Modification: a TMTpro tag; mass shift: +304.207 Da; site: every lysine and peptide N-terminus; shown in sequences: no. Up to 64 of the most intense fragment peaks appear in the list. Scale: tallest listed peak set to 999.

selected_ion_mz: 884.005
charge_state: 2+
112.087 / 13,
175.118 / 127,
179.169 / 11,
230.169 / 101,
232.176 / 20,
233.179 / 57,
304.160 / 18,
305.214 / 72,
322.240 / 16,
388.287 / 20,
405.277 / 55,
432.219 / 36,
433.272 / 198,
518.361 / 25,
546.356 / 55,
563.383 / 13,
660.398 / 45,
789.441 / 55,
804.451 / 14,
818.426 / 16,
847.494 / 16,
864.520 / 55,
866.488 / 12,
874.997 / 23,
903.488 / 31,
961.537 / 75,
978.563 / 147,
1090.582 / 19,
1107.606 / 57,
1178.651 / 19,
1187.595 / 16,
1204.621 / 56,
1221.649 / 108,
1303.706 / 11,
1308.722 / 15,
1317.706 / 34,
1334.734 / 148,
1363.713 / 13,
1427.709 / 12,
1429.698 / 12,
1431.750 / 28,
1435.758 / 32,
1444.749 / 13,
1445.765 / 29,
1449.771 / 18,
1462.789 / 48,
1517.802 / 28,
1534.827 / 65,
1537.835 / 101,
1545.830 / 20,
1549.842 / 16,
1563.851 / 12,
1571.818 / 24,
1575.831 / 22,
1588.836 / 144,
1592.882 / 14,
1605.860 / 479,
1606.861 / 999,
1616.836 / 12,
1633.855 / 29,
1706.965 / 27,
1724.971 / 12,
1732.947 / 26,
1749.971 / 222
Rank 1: QLNENKQER (very high)
Mods: only the fixed ones | Bonds covered: 8 of 8 | From protein: Splicing factor U2AF 65 kDa subunit (U2af2, P26369) | Residues: 10-18 | Species: Mus musculus | Measured neutral mass: 1765.995 Da | Order not shown by the fragments: none
Fragment ions: 112.09 (immonium R-NH3), 175.12 (y1), 304.16 (y2), 305.21 (tag ion), 405.28 (a1), 432.22 (y3), 433.27 (b1), 518.36 (a2), 546.36 (b2), 660.40 (b3), 789.44 (b4), 804.45 (ENKQ internal), 847.49 (y4-NH3), 864.52 (y4), 875.00 (parent-H2O(2+)), 903.49 (b5), 961.54 (y5-NH3), 978.56 (y5), 1090.58 (y6-NH3), 1107.61 (y6), 1204.62 (y7-NH3), 1221.65 (y7), 1317.71 (y8-NH3), 1334.73 (y8), 1592.88 (b8)

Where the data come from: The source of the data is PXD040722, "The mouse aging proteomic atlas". The biological source of the sample is Mus musculus. The sample was digested using trypsin. MS instrument: Orbitrap Fusion Lumos.